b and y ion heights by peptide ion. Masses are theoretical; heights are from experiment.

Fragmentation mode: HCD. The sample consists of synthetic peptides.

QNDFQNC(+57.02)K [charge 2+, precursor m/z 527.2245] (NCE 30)
<peaks>
147.113   410 = y1
243.109   110 = b2
307.143   559 = y2
421.186   999 = y3
549.245   519 = y4
696.313   539 = y5
811.340   509 = y6
925.383   220 = y7
</peaks>

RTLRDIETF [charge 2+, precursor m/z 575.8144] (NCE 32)
<peaks>
166.086   260 = y1
264.174   80 = b4^2
267.134   250 = y2
321.688   999 = b5^2
371.240   40 = b3
378.230   50 = b6^2
442.751   539 = b7^2
493.275   280 = b8^2
642.368   40 = b5
780.389   40 = y6
893.473   60 = y7
994.520   210 = y8
</peaks>

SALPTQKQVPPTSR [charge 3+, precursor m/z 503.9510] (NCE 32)
<peaks>
159.076   170 = b2
175.119   50 = y1
230.629   30 = y4^2
262.151   10 = y2
272.160   90 = b3
279.156   310 = y5^2
363.199   20 = y3
427.740   20 = b8^2
456.767   20 = y8^2
460.251   300 = y4
557.304   999 = y5
571.320   40 = y10^2
598.320   20 = b6
619.846   260 = y11^2
656.373   110 = y6
676.388   40 = y12^2
726.414   20 = b7
784.431   110 = y7
854.473   150 = b8
912.526   50 = y8
953.541   50 = b9
1040.585   30 = y9
</peaks>

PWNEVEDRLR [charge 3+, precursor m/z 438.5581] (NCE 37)
<peaks>
175.119   777 = y1
222.656   777 = y3^2
280.169   500 = y4^2
284.139   222 = b2
288.203   351 = y2
344.690   74 = y5^2
394.225   444 = y6^2
398.182   92 = b3
444.304   370 = y3
458.746   222 = y7^2
515.767   999 = y8^2
527.225   55 = b4
559.331   111 = y4
608.807   870 = y9^2
688.374   92 = y5
787.442   74 = y6
916.485   37 = y7
1030.528   55 = y8
</peaks>